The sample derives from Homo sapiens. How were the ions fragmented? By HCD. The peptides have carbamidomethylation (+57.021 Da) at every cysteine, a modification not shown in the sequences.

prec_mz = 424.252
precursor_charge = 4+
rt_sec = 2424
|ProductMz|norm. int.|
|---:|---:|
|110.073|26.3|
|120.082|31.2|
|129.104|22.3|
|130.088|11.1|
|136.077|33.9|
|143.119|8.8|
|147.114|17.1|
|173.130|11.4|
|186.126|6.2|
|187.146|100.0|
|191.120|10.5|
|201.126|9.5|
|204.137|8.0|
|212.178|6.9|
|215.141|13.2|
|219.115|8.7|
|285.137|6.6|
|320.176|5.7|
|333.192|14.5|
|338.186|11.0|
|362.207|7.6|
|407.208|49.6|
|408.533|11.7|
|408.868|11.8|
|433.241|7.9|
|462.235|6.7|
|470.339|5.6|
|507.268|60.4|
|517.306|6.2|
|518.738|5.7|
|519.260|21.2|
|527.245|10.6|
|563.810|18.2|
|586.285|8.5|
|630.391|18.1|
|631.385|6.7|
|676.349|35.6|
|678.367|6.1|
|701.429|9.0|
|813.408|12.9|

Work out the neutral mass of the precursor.
Neutral mass: 1692.979 Da; formula: (m/z − 1.00728) × 4.

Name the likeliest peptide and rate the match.
1. KKPLTLSLHGWAGTGK (confidence 0.99)

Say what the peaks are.
H immonium at 110.073 | b2^2+ at 129.104 | y1-NH3 at 130.088 | y1 at 147.114 | internal-LS-CO at 173.130 | y2-H2O at 186.126 | internal-LT-CO at 187.146 | internal-LS at 201.126 | y2 at 204.137 | internal-LT at 215.141 | internal-SLH-H2O at 320.176 | internal-SLH at 338.186 | y4 at 362.207 | y8^2+ at 407.208 | y5 at 433.241 | y10^2+ at 507.268 | y11^2+ at 563.810 | b11^2+ at 631.385 | y7 at 676.349 | y8 at 813.408